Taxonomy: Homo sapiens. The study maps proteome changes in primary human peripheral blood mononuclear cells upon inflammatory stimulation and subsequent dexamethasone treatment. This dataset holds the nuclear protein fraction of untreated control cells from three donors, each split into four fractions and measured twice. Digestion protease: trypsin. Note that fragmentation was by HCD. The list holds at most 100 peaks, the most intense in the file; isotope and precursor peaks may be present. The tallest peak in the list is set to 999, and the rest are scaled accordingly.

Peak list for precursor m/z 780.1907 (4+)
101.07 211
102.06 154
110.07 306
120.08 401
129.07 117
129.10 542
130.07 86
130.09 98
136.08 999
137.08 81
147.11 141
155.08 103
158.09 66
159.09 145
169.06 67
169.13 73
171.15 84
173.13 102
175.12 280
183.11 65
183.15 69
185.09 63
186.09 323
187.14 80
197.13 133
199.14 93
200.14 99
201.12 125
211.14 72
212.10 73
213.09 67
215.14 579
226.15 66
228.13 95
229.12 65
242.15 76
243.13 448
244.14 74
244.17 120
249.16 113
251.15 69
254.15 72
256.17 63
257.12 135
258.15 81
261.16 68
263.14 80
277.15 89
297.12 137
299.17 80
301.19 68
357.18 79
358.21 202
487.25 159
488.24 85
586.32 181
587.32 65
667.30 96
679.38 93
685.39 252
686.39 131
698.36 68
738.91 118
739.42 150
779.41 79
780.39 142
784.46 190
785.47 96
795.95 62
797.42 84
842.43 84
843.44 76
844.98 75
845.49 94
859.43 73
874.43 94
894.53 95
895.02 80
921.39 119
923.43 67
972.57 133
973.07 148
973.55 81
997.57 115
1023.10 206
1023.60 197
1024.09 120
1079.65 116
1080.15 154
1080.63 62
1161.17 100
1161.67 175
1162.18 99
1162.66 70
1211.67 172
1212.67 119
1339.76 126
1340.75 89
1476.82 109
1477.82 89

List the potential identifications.
IEANAGQLYLTGVVVLHKDVNVVVVEGGPK (prob. 0.99)

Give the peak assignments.
- 136.08: imm(Y)
- 215.14: a_2+
- 129.10: y_1-H2O+
- 243.13: b_2+
- 186.09: internal-AN
- 110.07: imm(H)
- 685.39: y_7+
- 101.07: imm(Q)
- 1023.10: y_20++
- 358.21: y_4+
- 1023.60: y_20++ iso1
- 784.46: y_8+
- 586.32: y_6+
- 1161.67: y_22++ iso1
- 1211.67: y_12+
- 487.25: y_5+
- 1080.15: y_21++ iso1
- 102.06: imm(E)
- 739.42: y_14++ iso1
- 973.07: y_19++ iso1
- 147.11: y_1+
- 257.12: internal-ANA
- 972.57: y_19++
- 686.39: y_7+ iso1
- 1339.76: y_13+
- 201.12: internal-VE-CO
- 244.17: y_2+
- 1024.09: y_20++ iso2
- 1212.67: y_12+ iso1
- 738.91: y_14++
- 129.07: internal-AG
- 1079.65: y_21++
- 997.57: y_10+
- 249.16: internal-LY-CO
- 1476.82: y_14+
- 155.08: internal-GP
- 1161.17: y_22++
- 1162.18: y_22++ iso2
- 130.09: y_1-NH3+
- 785.47: y_8+ iso1
- 667.30: b_7-NH3+
- 894.53: y_17++
- 199.14: internal-VV
- 1477.82: y_14+ iso1
- 277.15: internal-LY
- 1340.75: y_13+ iso1
- 171.15: internal-VV-CO
- 797.42: b_8+
- 137.08: imm(Y) iso1
- 258.15: internal-TGV
- 299.17: internal-GQL
- 242.15: internal-QL
- 844.98: y_16++
- 244.14: b_2+ iso1
- 212.10: internal-GGP
- 251.15: internal-LH
- 301.19: y_3+
- 158.09: internal-AN-CO
- 226.15: y_2-H2O+
- 587.32: y_6+ iso1
- 229.12: internal-VE
- 256.17: internal-GVV

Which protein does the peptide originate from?
U4/U6 small nuclear ribonucleoprotein Prp3 (PRPF3, O43395), residues 560 to 589.

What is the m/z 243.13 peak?
That peak, m/z 243.13, is b_2+: the first 2 residues (IE), charge 1+.

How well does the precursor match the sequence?
Theory gives m/z 780.1881; the error is then +3.3 ppm.